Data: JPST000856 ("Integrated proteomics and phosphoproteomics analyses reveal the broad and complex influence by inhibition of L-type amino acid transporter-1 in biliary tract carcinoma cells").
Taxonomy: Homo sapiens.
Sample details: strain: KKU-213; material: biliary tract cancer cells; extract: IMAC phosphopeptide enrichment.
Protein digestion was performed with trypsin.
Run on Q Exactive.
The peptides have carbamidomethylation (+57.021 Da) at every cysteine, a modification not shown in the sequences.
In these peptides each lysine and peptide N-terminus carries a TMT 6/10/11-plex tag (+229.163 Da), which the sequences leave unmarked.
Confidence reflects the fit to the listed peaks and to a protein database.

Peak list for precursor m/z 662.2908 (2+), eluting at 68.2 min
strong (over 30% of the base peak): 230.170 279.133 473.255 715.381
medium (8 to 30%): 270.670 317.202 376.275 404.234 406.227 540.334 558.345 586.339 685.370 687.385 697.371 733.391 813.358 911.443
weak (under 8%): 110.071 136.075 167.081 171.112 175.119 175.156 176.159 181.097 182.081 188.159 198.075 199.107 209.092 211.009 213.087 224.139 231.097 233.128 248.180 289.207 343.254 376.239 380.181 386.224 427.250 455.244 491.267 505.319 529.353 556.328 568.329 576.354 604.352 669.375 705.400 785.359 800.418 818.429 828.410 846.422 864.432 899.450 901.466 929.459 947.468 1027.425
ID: SSSLEMT[Phospho]PY (98%)
Mods: phosphorylation on T7
Monoisotopic mass: 1322.5668 Da
Error: +0.2 ppm
Explained intensity: 60%
Source protein: GTPase-activating protein and VPS9 domain-containing protein 1 (GAPVD1, Q14C86)
Protein positions: 452-460
Termini: one end was not made by the enzyme
Residues the ladder does not order: none
Assigned peaks: 136.075 Imm-Y; 182.081 y1; 230.170 intact tag; 279.133 y2; 289.207 a1; 317.202 b1; 376.239 a2; 386.224 b2-H2O; 404.234 b2; 473.255 b3-H2O; 491.267 b3; 576.354 a4; 586.339 b4-H2O; 604.352 b4; 705.400 a5; 715.381 b5-H2O; 733.391 b5; 846.422 b6-H2O; 864.432 b6; 947.468 b7-H3PO4; 1027.425 b7-H2O